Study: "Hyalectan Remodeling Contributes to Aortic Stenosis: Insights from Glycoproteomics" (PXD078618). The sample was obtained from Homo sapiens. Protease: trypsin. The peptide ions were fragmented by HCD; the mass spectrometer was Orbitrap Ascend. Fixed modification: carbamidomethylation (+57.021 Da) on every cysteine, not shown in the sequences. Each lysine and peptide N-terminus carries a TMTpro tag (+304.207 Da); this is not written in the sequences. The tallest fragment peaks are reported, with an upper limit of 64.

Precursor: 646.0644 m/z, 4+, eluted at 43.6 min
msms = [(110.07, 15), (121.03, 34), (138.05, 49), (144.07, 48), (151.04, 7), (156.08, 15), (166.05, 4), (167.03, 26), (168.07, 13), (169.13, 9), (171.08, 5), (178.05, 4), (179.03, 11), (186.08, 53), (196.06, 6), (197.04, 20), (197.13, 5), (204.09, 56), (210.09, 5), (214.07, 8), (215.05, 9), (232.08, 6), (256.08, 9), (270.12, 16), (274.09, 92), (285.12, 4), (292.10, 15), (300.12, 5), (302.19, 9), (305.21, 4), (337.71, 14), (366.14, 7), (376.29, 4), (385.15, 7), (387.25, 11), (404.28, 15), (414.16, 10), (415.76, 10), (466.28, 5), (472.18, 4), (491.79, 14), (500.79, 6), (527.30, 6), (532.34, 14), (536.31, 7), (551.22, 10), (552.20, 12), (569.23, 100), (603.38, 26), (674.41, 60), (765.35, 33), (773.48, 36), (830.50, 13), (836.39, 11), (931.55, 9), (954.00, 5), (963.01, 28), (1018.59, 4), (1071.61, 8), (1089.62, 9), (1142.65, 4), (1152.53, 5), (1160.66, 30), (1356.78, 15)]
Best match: VQAAVGTSAAPVPSDNH plus O-linked sugar of composition HexNAc1Hex1NeuAc1 (+656.228 Da), site not determined 0.90
Peak identities: 156.08 (y1) | 270.12 (y2) | 385.15 (y3) | 472.18 (y4) | 569.23 (y5) | 285.12 (y5^2+) | 765.35 (y7) | 836.39 (y8) | 1152.53 (y12) | 404.28 (b1) | 532.34 (b2) | 603.38 (b3) | 674.41 (b4) | 773.48 (b5) | 830.50 (b6) | 931.55 (b7) | 1018.59 (b8) | 1089.62 (b9) | 1160.66 (b10) | 1356.78 (b12) | 551.22 (y5-H2O) | 552.20 (y5-NH3) | 1071.61 (b9-H2O) | 1142.65 (b10-H2O) | 376.29 (a1) | 138.05 (HexNAc fragment) | 144.07 (HexNAc fragment) | 168.07 (HexNAc-2H2O) | 186.08 (HexNAc-H2O) | 204.09 (HexNAc) | 274.09 (NeuAc-H2O) | 292.10 (NeuAc) | 366.14 (HexHexNAc) | 963.01 (Y0^2+) | 169.13 (internal-PV-CO) | 197.13 (internal-PV) | 300.12 (internal-PSD) | 414.16 (internal-PSDN) | 110.07 (imm H) | 305.21 (whole tag)